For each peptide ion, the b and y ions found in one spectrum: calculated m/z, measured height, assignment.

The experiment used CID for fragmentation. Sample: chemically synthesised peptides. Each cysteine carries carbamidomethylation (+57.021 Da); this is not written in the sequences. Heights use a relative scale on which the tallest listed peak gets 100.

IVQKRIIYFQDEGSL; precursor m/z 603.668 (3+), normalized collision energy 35
> 213.160 1 b2
> 219.134 2 y2
> 235.160 1 b4^2+
> 276.155 1 y3
> 313.211 1 b5^2+
> 341.218 1 b3
> 405.198 1 y4
> 426.295 2 b7^2+
> 469.313 1 b4
> 507.827 2 b8^2+
> 520.225 2 y5
> 581.361 2 b9^2+
> 625.414 1 b5
> 645.390 6 b10^2+
> 648.284 1 y6
> 670.846 1 y11^2+
> 702.904 13 b11^2+
> 738.498 1 b6
> 767.425 22 b12^2+
> 795.936 27 b13^2+
> 798.923 1 y13^2+
> 839.452 100 b14^2+
> 848.457 1 y14^2+
> 851.583 1 b7
> 958.415 1 y8
> 1014.646 1 b8
> 1071.499 1 y9
> 1161.714 1 b9
> 1184.583 1 y10
> 1289.773 1 b10

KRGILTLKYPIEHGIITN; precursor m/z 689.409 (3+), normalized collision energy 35
> 228.158 1 b4^2+
> 234.108 6 y2
> 285.203 1 b2
> 335.224 1 b6^2+
> 342.225 1 b3
> 347.193 3 y3
> 391.766 4 b7^2+
> 392.203 4 y7^2+
> 455.813 25 b8^2+
> 460.277 1 y4
> 497.272 2 y9^2+
> 517.298 2 y5
> 537.345 61 b9^2+
> 568.393 7 b5
> 578.803 4 y10^2+
> 585.872 4 b10^2+
> 642.414 8 b11^2+
> 642.851 9 y11^2+
> 654.357 11 y6
> 669.441 5 b6
> 699.393 1 y12^2+
> 706.935 9 b12^2+
> 749.917 1 y13^2+
> 775.464 19 b13^2+
> 782.525 14 b7
> 783.400 8 y7
> 803.975 5 b14^2+
> 806.459 3 y14^2+
> 860.517 66 b15^2+
> 891.512 4 y16^2+
> 896.484 3 y8
> 910.620 15 b8
> 917.059 100 b16^2+
> 967.583 26 b17^2+
> 969.562 8 y17^2+
> 993.536 31 y9
> 1073.683 4 b9
> 1156.600 10 y10
> 1170.736 1 b10
> 1283.820 1 b11
> 1284.695 1 y11
> 1397.779 1 y12
> 1412.862 1 b12
> 1549.921 1 b13

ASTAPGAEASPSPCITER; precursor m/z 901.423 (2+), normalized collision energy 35
> 304.162 2 y2
> 331.161 3 b4
> 405.209 16 y3
> 428.214 3 b5
> 485.235 2 b6
> 518.293 4 y4
> 556.273 6 b7
> 559.269 14 y10^2+
> 659.309 3 y12^2+
> 678.324 1 y5
> 685.315 19 b8
> 756.352 19 b9
> 775.377 36 y6
> 843.384 54 b10
> 940.437 3 b11
> 959.461 100 y8
> 1027.469 22 b12
> 1046.494 56 y9
> 1117.531 47 y10
> 1124.522 11 b13
> 1246.573 27 y11
> 1284.552 8 b14
> 1317.610 2 y12
> 1374.632 5 y13
> 1397.637 16 b15
> 1471.685 38 y14
> 1542.722 4 y15
> 1627.727 6 b17

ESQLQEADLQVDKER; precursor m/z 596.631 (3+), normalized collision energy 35
> 175.119 1 y1
> 216.632 1 y3^2+
> 217.082 1 b2
> 274.145 1 y4^2+
> 304.162 1 y2
> 323.680 1 y5^2+
> 345.140 1 b3
> 387.709 2 y6^2+
> 432.257 5 y3
> 444.251 13 y7^2+
> 458.225 1 b4
> 537.283 47 y9^2+
> 547.283 5 y4
> 646.352 6 y5
> 665.833 100 y11^2+
> 715.326 1 b6
> 722.376 48 y12^2+
> 774.410 4 y6
> 786.363 7 b7
> 786.405 7 y13^2+
> 829.921 1 y14^2+
> 887.495 1 y7
> 901.390 1 b8
> 1002.521 1 y8
> 1014.474 1 b9
> 1073.559 1 y9
> 1142.532 1 b10
> 1202.601 1 y10
> 1241.601 1 b11
> 1356.628 1 b12

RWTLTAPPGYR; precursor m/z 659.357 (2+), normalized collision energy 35
> 295.158 3 y5^2+
> 329.687 1 b5^2+
> 338.182 3 y2
> 343.188 6 b2
> 365.206 1 b6^2+
> 381.201 1 y7^2+
> 395.204 6 y3
> 413.732 5 b7^2+
> 444.235 6 b3
> 462.259 2 b8^2+
> 488.267 4 y9^2+
> 490.769 3 b9^2+
> 492.257 7 y4
> 557.319 10 b4
> 572.301 52 b10^2+
> 581.306 6 y10^2+
> 589.309 50 y5
> 729.404 100 b6
> 761.394 17 y7
> 826.457 14 b7
> 874.478 19 y8
> 975.526 42 y9
> 980.531 18 b9
> 1143.595 33 b10
> 1161.605 68 y10

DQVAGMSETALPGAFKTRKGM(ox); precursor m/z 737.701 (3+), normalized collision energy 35
> 223.075 1 y2
> 244.093 8 b2
> 304.663 1 y5^2+
> 343.161 5 b3
> 351.170 1 y3
> 414.198 5 b4
> 442.245 1 y7^2+
> 471.220 2 b5
> 506.274 3 y9^2+
> 507.271 1 y4
> 554.800 11 y10^2+
> 602.260 5 b6
> 608.318 4 y5
> 611.342 6 y11^2+
> 646.861 8 y12^2+
> 689.292 6 b7
> 697.385 14 y13^2+
> 761.906 10 y14^2+
> 802.393 1 b16^2+
> 805.422 40 y15^2+
> 818.335 3 b8
> 852.917 4 b17^2+
> 870.942 19 y16^2+
> 883.482 1 y7
> 899.453 88 y17^2+
> 919.383 5 b9
> 934.971 100 y18^2+
> 954.519 1 y8
> 984.506 59 y19^2+
> 990.420 3 b10
> 1011.540 1 y9
> 1023.525 9 b20^2+
> 1048.535 2 y20^2+
> 1103.504 2 b11
> 1108.593 2 y10
> 1200.557 2 b12
> 1221.677 1 y11
> 1257.578 1 b13
> 1292.714 1 y12
> 1328.615 1 b14
> 1475.683 1 b15

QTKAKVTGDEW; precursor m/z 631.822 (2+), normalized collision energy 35
> 205.097 35 y1
> 230.114 8 b2
> 279.174 2 b5^2+
> 334.140 23 y2
> 358.208 6 b3
> 379.232 5 b7^2+
> 407.743 1 b8^2+
> 429.246 24 b4
> 449.167 23 y3
> 453.222 18 y8^2+
> 465.256 8 b9^2+
> 506.188 36 y4
> 517.269 26 y9^2+
> 529.777 100 b10^2+
> 557.341 40 b5
> 607.236 73 y5
> 656.409 14 b6
> 706.304 11 y6
> 757.457 8 b7
> 814.478 5 b8
> 834.399 12 y7
> 905.436 10 y8
> 929.505 46 b9
> 1033.531 14 y9
> 1058.548 4 b10
> 1134.579 16 y10